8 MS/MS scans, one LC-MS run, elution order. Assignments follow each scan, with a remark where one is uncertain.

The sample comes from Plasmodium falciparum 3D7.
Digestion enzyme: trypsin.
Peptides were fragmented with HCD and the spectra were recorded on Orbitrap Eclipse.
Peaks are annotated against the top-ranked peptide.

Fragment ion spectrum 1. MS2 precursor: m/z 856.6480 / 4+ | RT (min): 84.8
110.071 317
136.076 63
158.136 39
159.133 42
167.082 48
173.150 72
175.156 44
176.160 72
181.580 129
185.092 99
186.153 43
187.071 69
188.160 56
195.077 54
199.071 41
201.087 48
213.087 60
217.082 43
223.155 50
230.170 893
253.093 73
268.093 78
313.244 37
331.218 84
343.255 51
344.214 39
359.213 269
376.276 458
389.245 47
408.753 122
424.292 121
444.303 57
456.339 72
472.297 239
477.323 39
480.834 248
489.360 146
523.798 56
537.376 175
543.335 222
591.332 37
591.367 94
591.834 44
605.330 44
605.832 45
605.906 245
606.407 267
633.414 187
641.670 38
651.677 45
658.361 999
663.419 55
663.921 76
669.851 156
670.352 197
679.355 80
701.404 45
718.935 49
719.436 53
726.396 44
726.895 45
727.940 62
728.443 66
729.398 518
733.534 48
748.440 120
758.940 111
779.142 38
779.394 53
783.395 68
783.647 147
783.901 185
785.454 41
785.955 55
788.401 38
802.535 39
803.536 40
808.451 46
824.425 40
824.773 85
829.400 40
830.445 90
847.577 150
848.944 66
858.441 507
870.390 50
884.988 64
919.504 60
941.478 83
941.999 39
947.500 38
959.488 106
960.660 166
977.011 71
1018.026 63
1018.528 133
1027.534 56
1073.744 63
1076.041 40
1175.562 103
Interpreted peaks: immonium H (110.071) | AD internal (187.071) | TD-H2O internal (199.071) | AE internal (201.087) | TD internal (217.082) | whole tag (230.170) | DH internal (253.093) | a1 (331.218) | b1 (359.213) | y1 (376.276) | y3++ (424.292) | a2 (444.303) | b2 (472.297) | y4++ (480.834) | y5++ (537.376) | b3 (543.335) | y6++ (605.906) | y6++ M+1 (606.407) | b4 (658.361) | y7++ (663.419) | y7++ M+1 (663.921) | a5 (701.404) | y8-H2O++ (718.935) | y8-H2O++ M+1 (719.436) | y8++ (727.940) | y8++ M+1 (728.443) | b5 (729.398) | y2 (733.534) | y9++ (785.454) | y9++ M+1 (785.955) | a6 (830.445) | y3 (847.577) | b6 (858.441) | b7-H2O (941.478) | y12-H3PO4++ (941.999) | b7 (959.488) | y4 (960.660) | y5 (1073.744) | b9 (1175.562)
Possible identities: {"[TMT6plex]-ELADAETTDTS[Phospho]DS[Phospho]EDEDHIINK[TMT6plex]K[TMT6plex]": 0.60, "[TMT6plex]-ELADAETTDT[Phospho]SDS[Phospho]EDEDHIINK[TMT6plex]K[TMT6plex]": 0.25, "[TMT6plex]-ELADAETTDT[Phospho]S[Phospho]DSEDEDHIINK[TMT6plex]K[TMT6plex]": 0.10}
Positional isomers that this scan does not fully resolve.
Protein match: Sporozoite and liver stage tryptophan-rich protein, putative (PF3D7_0830500, Q8IBD1)

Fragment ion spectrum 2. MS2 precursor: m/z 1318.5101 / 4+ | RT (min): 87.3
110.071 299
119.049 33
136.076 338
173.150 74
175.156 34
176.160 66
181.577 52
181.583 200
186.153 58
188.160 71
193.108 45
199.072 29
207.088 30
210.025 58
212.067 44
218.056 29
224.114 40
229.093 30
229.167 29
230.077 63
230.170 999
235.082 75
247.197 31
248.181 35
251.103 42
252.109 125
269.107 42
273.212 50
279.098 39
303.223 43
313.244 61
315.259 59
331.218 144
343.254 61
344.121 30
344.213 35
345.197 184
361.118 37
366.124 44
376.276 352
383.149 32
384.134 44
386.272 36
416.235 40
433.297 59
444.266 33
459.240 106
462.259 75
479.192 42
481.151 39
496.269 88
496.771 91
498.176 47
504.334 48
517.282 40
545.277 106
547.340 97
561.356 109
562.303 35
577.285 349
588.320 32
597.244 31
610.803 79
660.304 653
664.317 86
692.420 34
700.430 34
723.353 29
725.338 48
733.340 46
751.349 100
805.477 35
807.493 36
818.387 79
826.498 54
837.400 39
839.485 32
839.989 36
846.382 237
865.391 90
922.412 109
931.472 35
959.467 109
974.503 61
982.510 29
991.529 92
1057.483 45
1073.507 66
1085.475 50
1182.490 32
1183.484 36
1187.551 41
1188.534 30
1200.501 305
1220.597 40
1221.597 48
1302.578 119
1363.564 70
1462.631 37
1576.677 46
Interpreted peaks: immonium H (110.071) | immonium Y (136.076) | whole tag (230.170) | a1 (303.223) | b1 (331.218) | NDN internal (344.121) | MDN internal (361.118) | y1 (376.276) | NHM internal (383.149) | HMD internal (384.134) | b2 (462.259) | y6++ (496.269) | y6++ M+1 (496.771) | NHMD internal (498.176) | y2 (504.334) | y3 (561.356) | b3 (577.285) | y8++ (610.803) | b4 (664.317) | y4-NH3 (700.430) | a5 (723.353) | y10++ (725.338) | b5-H2O (733.340) | b5 (751.349) | a6 (837.400) | b6 (865.391) | b7 (922.412) | y6-NH3 (974.503) | y6 (991.529) | a8 (1057.483) | b8 (1085.475) | b9-H2O (1182.490) | b9-NH3 (1183.484) | b9 (1200.501) | y8 (1220.597) | y8 M+1 (1221.597) | b10 (1363.564) | b11 (1462.631) | b12 (1576.677)
Possible identities: {"[TMT6plex]-TMDSSNGYDYVNHMDNVQYS[Phospho]YDT[Phospho]EEDEDDNDNDNC[Carbamidomethyl]RGQK[TMT6plex]": 0.20, "[TMT6plex]-TMDSSNGYDYVNHMDNVQYS[Phospho]Y[Phospho]DTEEDEDDNDNDNC[Carbamidomethyl]RGQK[TMT6plex]": 0.20, "[TMT6plex]-TMDSSNGYDYVNHMDNVQY[Phospho]S[Phospho]YDTEEDEDDNDNDNC[Carbamidomethyl]RGQK[TMT6plex]": 0.20, "[TMT6plex]-TMDSSNGYDYVNHMDNVQY[Phospho]SYDT[Phospho]EEDEDDNDNDNC[Carbamidomethyl]RGQK[TMT6plex]": 0.10}
Positional isomers that this scan does not fully resolve.

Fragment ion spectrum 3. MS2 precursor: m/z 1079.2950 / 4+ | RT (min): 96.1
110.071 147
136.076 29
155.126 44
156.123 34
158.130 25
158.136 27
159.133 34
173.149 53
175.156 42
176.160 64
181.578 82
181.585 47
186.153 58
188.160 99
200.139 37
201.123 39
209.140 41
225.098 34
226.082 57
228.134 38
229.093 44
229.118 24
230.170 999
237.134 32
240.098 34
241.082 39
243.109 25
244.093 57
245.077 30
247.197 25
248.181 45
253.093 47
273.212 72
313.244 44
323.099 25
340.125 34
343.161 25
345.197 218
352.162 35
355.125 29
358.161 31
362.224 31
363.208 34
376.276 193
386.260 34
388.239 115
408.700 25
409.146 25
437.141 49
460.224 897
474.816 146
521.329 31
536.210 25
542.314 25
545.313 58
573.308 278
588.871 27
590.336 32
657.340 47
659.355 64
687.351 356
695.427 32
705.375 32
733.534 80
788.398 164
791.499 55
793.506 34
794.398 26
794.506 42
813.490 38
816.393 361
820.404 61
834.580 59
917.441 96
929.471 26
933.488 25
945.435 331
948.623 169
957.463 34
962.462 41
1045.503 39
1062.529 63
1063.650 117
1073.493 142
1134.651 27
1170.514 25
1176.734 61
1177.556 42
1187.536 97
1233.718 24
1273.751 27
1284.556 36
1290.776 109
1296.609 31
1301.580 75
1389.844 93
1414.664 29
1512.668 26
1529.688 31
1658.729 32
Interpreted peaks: immonium H (110.071) | immonium Y (136.076) | IN-CO internal (200.139) | DI-CO internal (201.123) | HV-CO internal (209.140) | DH-CO internal (225.098) | NE-H2O internal (226.082) | IN internal (228.134) | NN internal (229.093) | DI internal (229.118) | whole tag (230.170) | HV internal (237.134) | QN internal (243.109) | NE internal (244.093) | DE internal (245.077) | DH internal (253.093) | DIN internal (343.161) | b1 (345.197) | DHV internal (352.162) | IDE internal (358.161) | y1 (376.276) | b2 (460.224) | y4++ (474.816) | YK[TMT6plex] internal (521.329) | a3 (545.313) | b3 (573.308) | y6++ (588.871) | a4 (659.355) | b4 (687.351) | y8++ (695.427) | y2 (733.534) | a5 (788.398) | y10++ (813.490) | b5 (816.393) | y3 (834.580) | a6 (917.441) | b6 (945.435) | y4 (948.623) | a7 (1045.503) | y5 (1063.650) | b7 (1073.493) | b8-NH3 (1170.514) | y6 (1176.734) | b8 (1187.536) | y7-NH3 (1273.751) | b9-NH3 (1284.556) | y7 (1290.776) | b9 (1301.580) | y8 (1389.844) | b10 (1414.664) | b11 (1529.688) | b12 (1658.729)
Possible identities: {"[TMT6plex]-DDINEEQNNIDEIYK[TMT6plex]S[Phospho]DDHVVNLDNTK[TMT6plex]K[TMT6plex]": 0.75, "[TMT6plex]-DDINEEQNNIDEIY[Phospho]K[TMT6plex]SDDHVVNLDNTK[TMT6plex]K[TMT6plex]": 0.25}
Positional isomers that this scan does not fully resolve.
Protein match: Myosin E, putative (PF3D7_0613900, C6KSY1)

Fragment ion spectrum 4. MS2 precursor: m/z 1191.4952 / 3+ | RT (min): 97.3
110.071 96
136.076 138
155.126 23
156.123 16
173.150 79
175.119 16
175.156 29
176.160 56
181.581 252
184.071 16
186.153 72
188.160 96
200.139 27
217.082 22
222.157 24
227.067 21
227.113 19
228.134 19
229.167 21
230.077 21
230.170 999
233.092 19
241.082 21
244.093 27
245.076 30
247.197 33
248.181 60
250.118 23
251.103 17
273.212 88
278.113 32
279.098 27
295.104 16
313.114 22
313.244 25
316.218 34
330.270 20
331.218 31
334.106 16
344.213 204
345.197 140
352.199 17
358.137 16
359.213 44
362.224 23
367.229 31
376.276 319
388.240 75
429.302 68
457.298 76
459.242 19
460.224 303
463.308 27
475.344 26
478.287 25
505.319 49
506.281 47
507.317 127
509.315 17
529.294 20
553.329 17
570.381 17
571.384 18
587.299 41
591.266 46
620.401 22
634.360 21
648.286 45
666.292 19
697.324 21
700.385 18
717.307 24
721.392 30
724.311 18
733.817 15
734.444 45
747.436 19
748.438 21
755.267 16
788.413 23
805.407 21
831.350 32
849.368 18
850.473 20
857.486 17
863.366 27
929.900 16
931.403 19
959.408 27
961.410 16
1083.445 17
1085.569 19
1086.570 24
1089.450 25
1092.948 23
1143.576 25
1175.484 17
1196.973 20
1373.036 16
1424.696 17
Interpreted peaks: immonium Y (136.076) | whole tag (230.170) | SMD internal (334.106) | b1 (345.197) | y4-NH3++ (359.213) | y1 (376.276) | b2 (460.224) | y2 (507.317) | b3 (591.266) | y3 (620.401) | b4 (648.286) | b10-H3PO4++ (666.292) | b5-H3PO4 (717.307) | y4 (734.444) | b6-H3PO4 (831.350) | b7-H3PO4 (959.408) | b9-H3PO4 (1175.484)
Possible identities: {"[TMT6plex]-DDMGS[Phospho]NQESRDYNYYDENSMDNIMK[TMT6plex]": 0.30, "[TMT6plex]-DDMGSNQES[Phospho]RDYNYYDENSMDNIMK[TMT6plex]": 0.20, "[TMT6plex]-DDMGSNQESRDYNYYDENS[Phospho]MDNIMK[TMT6plex]": 0.15, "[TMT6plex]-DDMGSNQESRDY[Phospho]NYYDENSMDNIMK[TMT6plex]": 0.15}
Positional isomers that this scan does not fully resolve.

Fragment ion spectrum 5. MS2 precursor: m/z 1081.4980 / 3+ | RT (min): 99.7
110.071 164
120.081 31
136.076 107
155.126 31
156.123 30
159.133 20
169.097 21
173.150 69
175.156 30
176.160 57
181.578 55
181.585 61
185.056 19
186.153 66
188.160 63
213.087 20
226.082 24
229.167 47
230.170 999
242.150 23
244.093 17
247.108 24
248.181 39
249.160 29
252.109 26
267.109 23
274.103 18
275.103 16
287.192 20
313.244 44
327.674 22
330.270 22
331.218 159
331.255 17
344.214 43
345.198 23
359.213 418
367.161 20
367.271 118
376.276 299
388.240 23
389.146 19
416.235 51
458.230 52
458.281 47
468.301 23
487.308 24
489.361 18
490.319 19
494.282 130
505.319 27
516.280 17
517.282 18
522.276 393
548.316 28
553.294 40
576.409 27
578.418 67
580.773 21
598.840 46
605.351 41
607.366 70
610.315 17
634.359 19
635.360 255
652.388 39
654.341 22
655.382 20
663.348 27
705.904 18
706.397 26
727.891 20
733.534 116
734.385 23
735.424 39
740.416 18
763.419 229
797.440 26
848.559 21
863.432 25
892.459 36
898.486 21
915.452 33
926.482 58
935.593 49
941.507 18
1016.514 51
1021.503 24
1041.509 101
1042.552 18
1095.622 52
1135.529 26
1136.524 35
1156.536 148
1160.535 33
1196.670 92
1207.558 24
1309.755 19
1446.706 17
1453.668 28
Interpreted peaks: immonium Y (136.076) | whole tag (230.170) | IQ internal (242.150) | a1 (331.218) | b1 (359.213) | y2++ (367.271) | y1 (376.276) | y4++ (468.301) | a2 (494.282) | b2 (522.276) | y5++ (548.316) | y6++ (598.840) | a3 (607.366) | b3 (635.360) | y7++ (655.382) | y8++ (705.904) | y2 (733.534) | a4 (735.424) | y9-H3PO4++ (740.416) | b4 (763.419) | y10-H3PO4++ (797.440) | y3 (848.559) | a5 (898.486) | b5 (926.482) | y4 (935.593) | b6 (1041.509) | y5 (1095.622) | b7 (1156.536) | y6 (1196.670) | y7 (1309.755) | b10-H3PO4 (1453.668)
Possible identities: {"[TMT6plex]-EYIQYDDLS[Phospho]DNS[Phospho]TITC[Carbamidomethyl]SDK[TMT6plex]K[TMT6plex]": 0.85, "[TMT6plex]-EYIQYDDLS[Phospho]DNST[Phospho]ITC[Carbamidomethyl]SDK[TMT6plex]K[TMT6plex]": 0.15}
Positional isomers that this scan does not fully resolve.
Modified residues: a TMT 6/10/11-plex tag on the N-terminus, phosphorylation on S9, phosphorylation on S12, carbamidomethylation on C16, a TMT 6/10/11-plex tag on K19 and a TMT 6/10/11-plex tag on K20
Monoisotopic mass: 3241.4748 Da
Error: -0.8 ppm
Explained intensity: 65%
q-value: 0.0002
Protein match: Uncharacterized protein (PF3D7_0920400, Q8I2U9)

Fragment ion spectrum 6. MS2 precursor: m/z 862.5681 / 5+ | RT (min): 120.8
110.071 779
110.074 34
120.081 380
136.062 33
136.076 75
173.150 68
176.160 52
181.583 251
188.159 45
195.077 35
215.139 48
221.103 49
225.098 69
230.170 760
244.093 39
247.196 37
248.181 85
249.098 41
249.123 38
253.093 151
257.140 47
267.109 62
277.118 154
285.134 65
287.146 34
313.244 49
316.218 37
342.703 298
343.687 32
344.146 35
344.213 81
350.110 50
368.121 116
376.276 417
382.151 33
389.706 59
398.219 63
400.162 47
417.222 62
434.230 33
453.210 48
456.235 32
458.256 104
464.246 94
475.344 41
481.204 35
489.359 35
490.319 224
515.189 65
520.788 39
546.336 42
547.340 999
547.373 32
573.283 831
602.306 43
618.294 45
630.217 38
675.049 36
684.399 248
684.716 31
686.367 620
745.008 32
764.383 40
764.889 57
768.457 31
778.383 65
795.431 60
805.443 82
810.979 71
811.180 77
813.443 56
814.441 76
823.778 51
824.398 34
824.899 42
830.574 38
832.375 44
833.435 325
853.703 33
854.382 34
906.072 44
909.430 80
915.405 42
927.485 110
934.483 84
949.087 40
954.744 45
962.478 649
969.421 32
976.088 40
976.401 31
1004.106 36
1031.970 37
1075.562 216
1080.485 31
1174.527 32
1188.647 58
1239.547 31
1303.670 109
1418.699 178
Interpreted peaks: immonium H (110.071) | immonium F (120.081) | DH-CO internal (225.098) | whole tag (230.170) | NE internal (244.093) | EH-H2O internal (249.098) | FE-CO internal (249.123) | DH internal (253.093) | HF-CO internal (257.140) | EH internal (267.109) | FE internal (277.118) | HF internal (285.134) | a1 (316.218) | y4++ (342.703) | LDD internal (344.146) | b1 (344.213) | DDH internal (368.121) | y1 (376.276) | y5-H2O++ (398.219) | DHF internal (400.162) | b2 (458.256) | y6++ (464.246) | LDDH internal (481.204) | y2 (490.319) | DDHF internal (515.189) | y7++ (520.788) | y3 (547.340) | b3 (573.283) | y4 (684.399) | b4 (686.367) | b11++ (778.383) | y5-H2O (795.431) | a5 (805.443) | y5 (813.443) | b5 (833.435) | b13++ (909.430) | y6 (927.485) | a6 (934.483) | b6 (962.478) | b7 (1075.562) | b8 (1188.647) | b9 (1303.670) | b10 (1418.699)
Possible identities: {"[TMT6plex]-NNDIFEILDDHFDEDS[Phospho]DRPEDM[Oxidation]NS[Phospho]INEHGNK[TMT6plex]": 0.99}
Modified residues: a TMT 6/10/11-plex tag on the N-terminus, phosphorylation on S16, oxidation on M22, phosphorylation on S24 and a TMT 6/10/11-plex tag on K31
Monoisotopic mass: 4307.8034 Da
Error: +0.2 ppm
Explained intensity: 77%
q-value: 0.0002
Protein match: ATP-dependent RNA helicase DDX60, putative (PF3D7_0903400, Q8I3B4)

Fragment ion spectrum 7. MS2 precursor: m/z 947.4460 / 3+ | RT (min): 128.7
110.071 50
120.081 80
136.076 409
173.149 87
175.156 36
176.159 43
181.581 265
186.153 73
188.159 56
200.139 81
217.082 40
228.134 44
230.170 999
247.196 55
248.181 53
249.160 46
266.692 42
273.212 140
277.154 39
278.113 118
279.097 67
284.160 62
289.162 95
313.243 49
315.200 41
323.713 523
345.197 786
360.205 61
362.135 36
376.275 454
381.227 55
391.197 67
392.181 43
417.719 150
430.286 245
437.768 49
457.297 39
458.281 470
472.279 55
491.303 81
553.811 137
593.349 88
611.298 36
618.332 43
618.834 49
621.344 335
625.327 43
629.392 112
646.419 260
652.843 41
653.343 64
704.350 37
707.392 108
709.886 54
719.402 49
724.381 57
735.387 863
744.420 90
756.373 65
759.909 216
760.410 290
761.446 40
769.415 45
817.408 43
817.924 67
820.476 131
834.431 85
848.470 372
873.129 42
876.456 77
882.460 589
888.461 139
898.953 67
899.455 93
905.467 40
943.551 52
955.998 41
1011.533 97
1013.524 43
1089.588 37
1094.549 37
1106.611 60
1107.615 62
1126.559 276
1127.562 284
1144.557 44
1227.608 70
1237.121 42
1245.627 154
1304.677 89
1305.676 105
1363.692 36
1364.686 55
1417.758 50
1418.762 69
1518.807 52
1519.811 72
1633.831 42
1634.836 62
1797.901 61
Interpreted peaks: immonium Y (136.076) | NI-CO internal (200.139) | DT internal (217.082) | NI internal (228.134) | whole tag (230.170) | IY-CO internal (249.160) | y2++ (266.692) | IY internal (277.154) | YN internal (278.113) | YD internal (279.097) | y3-NH3++ (315.200) | y3++ (323.713) | b1 (345.197) | y1 (376.275) | y4++ (381.227) | IYN internal (391.197) | IYD internal (392.181) | a2 (430.286) | y5++ (437.768) | b2 (458.281) | y6-H3PO4++ (472.279) | y7-H3PO4++ (553.811) | a3 (593.349) | y8-H3PO4++ (618.332) | y8-H3PO4++ M+1 (618.834) | b3 (621.344) | y3-NH3 (629.392) | y3 (646.419) | a4 (707.392) | b4 (735.387) | y4-NH3 (744.420) | y4 (761.446) | a5 (820.476) | b5 (848.470) | y6-H3PO4 (943.551) | b6 (1011.533) | y7-H3PO4 (1106.611) | y7-H3PO4 M+1 (1107.615) | b7 (1126.559) | b7 M+1 (1127.562) | b8 (1227.608)
Possible identities: {"[TMT6plex]-DIYNIYDTLS[Phospho]EYS[Phospho]IDNRK[TMT6plex]": 0.95}
Modified residues: a TMT 6/10/11-plex tag on the N-terminus, phosphorylation on S10, phosphorylation on S13 and a TMT 6/10/11-plex tag on K18
Monoisotopic mass: 2839.3124 Da
Error: +1.3 ppm
Explained intensity: 63%
Protein match: Uncharacterized protein (PF3D7_1122500, Q8IIE1)

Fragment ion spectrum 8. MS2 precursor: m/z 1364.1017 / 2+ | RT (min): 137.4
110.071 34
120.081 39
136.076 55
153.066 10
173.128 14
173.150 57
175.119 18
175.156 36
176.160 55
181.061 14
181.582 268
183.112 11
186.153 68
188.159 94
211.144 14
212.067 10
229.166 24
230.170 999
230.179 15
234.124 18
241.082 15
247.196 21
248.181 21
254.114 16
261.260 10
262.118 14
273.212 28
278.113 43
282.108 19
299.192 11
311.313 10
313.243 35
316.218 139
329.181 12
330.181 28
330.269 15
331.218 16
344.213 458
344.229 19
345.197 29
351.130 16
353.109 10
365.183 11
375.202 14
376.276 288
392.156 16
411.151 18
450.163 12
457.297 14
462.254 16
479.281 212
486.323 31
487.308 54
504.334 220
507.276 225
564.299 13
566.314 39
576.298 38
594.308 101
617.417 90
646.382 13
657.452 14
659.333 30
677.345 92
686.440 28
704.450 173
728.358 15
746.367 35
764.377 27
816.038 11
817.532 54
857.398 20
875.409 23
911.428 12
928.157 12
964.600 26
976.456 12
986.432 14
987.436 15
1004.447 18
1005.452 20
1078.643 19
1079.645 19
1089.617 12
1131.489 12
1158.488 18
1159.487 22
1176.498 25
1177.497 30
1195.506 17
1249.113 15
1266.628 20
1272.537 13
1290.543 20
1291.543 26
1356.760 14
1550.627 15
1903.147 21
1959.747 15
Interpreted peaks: immonium F (120.081) | immonium Y (136.076) | whole tag (230.170) | NF-CO internal (234.124) | NF internal (262.118) | a1 (316.218) | SIQ internal (329.181) | b1 (344.213) | NFL internal (375.202) | y1 (376.276) | a2 (479.281) | y2-H2O (486.323) | y2-NH3 (487.308) | y2 (504.334) | b2 (507.276) | a3 (566.314) | b3-H2O (576.298) | b3 (594.308) | y3 (617.417) | b4-H3PO4 (677.345) | y4-H2O (686.440) | y4 (704.450) | b5-H3PO4 (764.377) | y5 (817.532) | y6 (964.600) | y7 (1078.643) | y7 M+1 (1079.645)
Possible identities: {"[TMT6plex]-NYST[Phospho]SEEGDNY[Phospho]NFLSIQK[TMT6plex]": 0.50, "[TMT6plex]-NYSTS[Phospho]EEGDNY[Phospho]NFLSIQK[TMT6plex]": 0.30, "[TMT6plex]-NYST[Phospho]S[Phospho]EEGDNYNFLSIQK[TMT6plex]": 0.15}
Positional isomers that this scan does not fully resolve.
Protein match: RING zinc finger protein, putative (PF3D7_0415800, Q8I1S9)